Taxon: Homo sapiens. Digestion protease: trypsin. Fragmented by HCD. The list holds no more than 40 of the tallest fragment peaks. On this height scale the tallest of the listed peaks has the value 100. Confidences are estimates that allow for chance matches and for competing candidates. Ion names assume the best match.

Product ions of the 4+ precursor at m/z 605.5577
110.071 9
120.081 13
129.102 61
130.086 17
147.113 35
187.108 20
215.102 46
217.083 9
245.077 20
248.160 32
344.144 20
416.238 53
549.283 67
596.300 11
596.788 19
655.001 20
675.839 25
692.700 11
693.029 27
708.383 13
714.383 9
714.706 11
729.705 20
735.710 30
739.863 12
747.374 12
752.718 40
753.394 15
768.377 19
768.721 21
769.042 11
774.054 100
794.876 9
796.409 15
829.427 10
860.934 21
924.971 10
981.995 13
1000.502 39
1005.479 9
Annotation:
147.113 → y1+
248.160 → y2+
416.238 → y7++
675.839 → y11++
739.863 → y12++
796.409 → y13++
860.934 → y14++
924.971 → y15++
981.995 → y16++
655.001 → y16+++
692.700 → y17+++
735.710 → y18+++
774.054 → y19+++
215.102 → b2+
344.144 → b3+
794.876 → b13++
129.102 → y1-H2O+
130.086 → y1-NH3+
187.108 → a2+
217.083 → internal DE-CO
245.077 → internal DE
693.029 → y17+++ isotope
Putative peptide: VDELNKEIQKEM(+15.99)DQRDAITK
Estimated confidence: 0.99
Modifications: oxidation on M12; Monoisotopic mass: 2418.2061 Da; Error: -1.8 ppm; Bonds covered: 12 of 19; Residues whose order the peaks leave open: K10-D13, Q14-I18